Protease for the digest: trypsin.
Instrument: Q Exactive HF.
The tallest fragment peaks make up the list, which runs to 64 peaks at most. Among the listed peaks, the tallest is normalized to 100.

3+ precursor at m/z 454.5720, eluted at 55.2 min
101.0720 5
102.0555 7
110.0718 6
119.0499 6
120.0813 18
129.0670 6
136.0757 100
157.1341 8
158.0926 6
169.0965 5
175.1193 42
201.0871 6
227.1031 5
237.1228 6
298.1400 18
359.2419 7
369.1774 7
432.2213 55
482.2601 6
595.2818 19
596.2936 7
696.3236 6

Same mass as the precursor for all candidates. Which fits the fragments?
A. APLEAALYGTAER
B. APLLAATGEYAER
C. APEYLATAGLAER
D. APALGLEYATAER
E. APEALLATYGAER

Best fit: E
Matched b and y ions per candidate: 4 for A, 2 for B, 3 for C, 2 for D and 8 for E.

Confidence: 99%
Annotation:
- int(GA-CO), 101.0720
- E immonium, 102.0555
- int(GA), 129.0670
- Y immonium, 136.0757
- y(1)-NH3, 158.0926
- b(2), 169.0965
- y(1), 175.1193
- int(EA), 201.0871
- int(PE), 227.1031
- b(3), 298.1400
- b(4), 369.1774
- y(4), 432.2213
- b(5), 482.2601
- y(5), 595.2818
- y(6), 696.3236